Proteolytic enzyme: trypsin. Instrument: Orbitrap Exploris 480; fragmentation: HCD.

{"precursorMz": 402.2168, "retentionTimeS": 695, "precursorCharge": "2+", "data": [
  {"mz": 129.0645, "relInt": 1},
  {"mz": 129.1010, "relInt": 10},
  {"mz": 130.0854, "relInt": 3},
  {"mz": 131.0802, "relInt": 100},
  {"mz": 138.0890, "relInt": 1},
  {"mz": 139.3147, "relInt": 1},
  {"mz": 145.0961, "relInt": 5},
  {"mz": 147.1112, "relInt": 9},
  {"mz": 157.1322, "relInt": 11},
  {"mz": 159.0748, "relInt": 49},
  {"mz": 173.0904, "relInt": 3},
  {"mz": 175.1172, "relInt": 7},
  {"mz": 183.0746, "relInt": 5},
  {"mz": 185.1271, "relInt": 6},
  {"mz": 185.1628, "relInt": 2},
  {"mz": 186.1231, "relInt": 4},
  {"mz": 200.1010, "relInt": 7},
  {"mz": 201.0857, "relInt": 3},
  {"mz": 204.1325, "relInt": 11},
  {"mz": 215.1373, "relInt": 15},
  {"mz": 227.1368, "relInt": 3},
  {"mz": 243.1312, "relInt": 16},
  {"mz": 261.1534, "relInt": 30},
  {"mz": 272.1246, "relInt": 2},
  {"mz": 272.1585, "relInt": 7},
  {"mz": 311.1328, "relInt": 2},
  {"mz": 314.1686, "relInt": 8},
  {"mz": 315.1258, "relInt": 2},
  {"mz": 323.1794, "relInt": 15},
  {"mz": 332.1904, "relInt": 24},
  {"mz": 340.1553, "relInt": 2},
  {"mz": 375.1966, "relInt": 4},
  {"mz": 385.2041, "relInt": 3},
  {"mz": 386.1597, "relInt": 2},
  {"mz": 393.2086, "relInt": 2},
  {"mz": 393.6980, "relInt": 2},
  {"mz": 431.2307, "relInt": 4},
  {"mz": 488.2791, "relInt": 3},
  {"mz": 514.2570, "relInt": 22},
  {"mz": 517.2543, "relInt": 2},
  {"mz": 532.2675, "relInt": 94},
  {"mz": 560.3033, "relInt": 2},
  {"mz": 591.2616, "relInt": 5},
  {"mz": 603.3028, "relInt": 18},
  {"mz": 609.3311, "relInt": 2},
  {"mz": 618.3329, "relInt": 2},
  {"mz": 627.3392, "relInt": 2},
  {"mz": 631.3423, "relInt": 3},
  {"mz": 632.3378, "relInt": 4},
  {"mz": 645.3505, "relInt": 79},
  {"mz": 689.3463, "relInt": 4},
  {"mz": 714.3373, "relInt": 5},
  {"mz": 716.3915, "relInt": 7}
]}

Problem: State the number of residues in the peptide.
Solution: 9 residues long.

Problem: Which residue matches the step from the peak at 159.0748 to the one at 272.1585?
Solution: Observed difference: 113.0837. Matching residue: leucine or isoleucine (L/I). Residue mass: 113.0841.

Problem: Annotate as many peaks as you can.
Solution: 147.1112 -> y1 | 204.1325 -> y2 | 261.1534 -> y3 | 332.1904 -> y4 | 532.2675 -> y6 | 645.3505 -> y7 | 323.1794 -> y7(2+) | 716.3915 -> y8 | 159.0748 -> b2 | 272.1585 -> b3 | 129.1010 -> y1-H2O | 130.0854 -> y1-NH3 | 186.1231 -> y2-H2O | 514.2570 -> y6-H2O | 627.3392 -> y7-H2O | 131.0802 -> a2 | 393.2086 -> p-H2O(2+) | 393.6980 -> p-NH3(2+) | 129.0645 -> int AG | 157.1322 -> int AI-CO | 173.0904 -> int EA-CO | 183.0746 -> int EA-H2O | 185.1271 -> int AI | 200.1010 -> int AAG | 201.0857 -> int EA | 215.1373 -> int IE-CO | 243.1312 -> int IE | 314.1686 -> int AIE | 385.2041 -> int AIEA

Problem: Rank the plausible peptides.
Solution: SAIEAAGGK, probability 0.99

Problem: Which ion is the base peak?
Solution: The peak at m/z 131.0802 is a2: the first 2 residues (SA), charge 1+, minus CO.